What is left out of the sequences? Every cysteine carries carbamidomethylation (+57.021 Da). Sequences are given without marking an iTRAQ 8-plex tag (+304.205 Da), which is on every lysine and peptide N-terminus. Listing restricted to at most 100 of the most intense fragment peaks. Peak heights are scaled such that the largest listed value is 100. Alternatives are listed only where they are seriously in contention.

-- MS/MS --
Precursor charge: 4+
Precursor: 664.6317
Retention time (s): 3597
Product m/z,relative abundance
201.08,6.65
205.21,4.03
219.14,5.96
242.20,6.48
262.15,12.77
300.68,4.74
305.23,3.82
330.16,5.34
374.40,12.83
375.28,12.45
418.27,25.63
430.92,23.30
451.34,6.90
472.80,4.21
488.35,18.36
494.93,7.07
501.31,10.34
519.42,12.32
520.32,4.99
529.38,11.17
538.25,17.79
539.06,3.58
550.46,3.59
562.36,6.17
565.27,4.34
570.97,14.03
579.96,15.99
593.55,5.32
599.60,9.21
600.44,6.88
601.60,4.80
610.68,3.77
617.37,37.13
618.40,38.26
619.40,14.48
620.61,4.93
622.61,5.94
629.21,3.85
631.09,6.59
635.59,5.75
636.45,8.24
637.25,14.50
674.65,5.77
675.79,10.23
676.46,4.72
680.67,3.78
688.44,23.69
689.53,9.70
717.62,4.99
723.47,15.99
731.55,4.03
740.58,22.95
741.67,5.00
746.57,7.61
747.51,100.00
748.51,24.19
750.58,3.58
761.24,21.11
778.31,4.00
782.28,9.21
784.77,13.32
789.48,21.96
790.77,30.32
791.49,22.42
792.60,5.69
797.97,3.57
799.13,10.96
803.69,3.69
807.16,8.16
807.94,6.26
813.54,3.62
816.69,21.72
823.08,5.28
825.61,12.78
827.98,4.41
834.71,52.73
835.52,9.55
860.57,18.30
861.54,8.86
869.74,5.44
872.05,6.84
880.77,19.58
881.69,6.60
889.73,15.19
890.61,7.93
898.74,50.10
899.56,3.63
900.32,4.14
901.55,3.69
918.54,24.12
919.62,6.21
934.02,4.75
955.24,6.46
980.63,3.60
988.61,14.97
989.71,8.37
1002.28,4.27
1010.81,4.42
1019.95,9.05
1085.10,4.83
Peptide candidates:
  ITVELQSTEKETAELLSR - 0.99
Formula: C101[13C]14H199N29[15N]2O39
Monoisotopic mass: 2654.4952 Da
Mass error: +0.9 ppm
Bonds covered: 16 of 17
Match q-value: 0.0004
Stretches of unproven order: S17-R18
Annotation: 262.15 y(2); 375.28 y(3); 418.27 b(1); 488.35 y(4); 501.31 b(2)-H2O; 519.42 b(2); 520.32 b(2) isotope; 599.60 y(13)^3+; 617.37 y(5); 618.40 b(3); 619.40 b(3) isotope; 637.25 y(14)^3+; 675.79 y(9)^2+; 688.44 y(6); 689.53 y(6) isotope; 740.58 y(10)^2+; 747.51 b(4); 748.51 b(4) isotope; 789.48 y(7); 790.77 y(11)^2+; 825.61 y(12)-H2O^2+; 834.71 y(12)^2+; 860.57 b(5); 861.54 b(5) isotope; 898.74 y(13)^2+; 918.54 y(8); 919.62 y(8) isotope; 934.02 b(11)^2+; 955.24 y(14)^2+; 988.61 b(6); 989.71 b(6) isotope; 1019.95 y(15)^2+ or b(13)^2+

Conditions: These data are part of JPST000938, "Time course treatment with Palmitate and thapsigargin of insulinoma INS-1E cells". The sample was taken from Rattus rattus. The sample: material: INS-1E insulinoma cells; strain: INS-1E. The digesting enzyme was trypsin. The instrument was LTQ Orbitrap Velos, and the fragmentation method was CID. The fragment scans are low resolution (about ±0.5 m/z).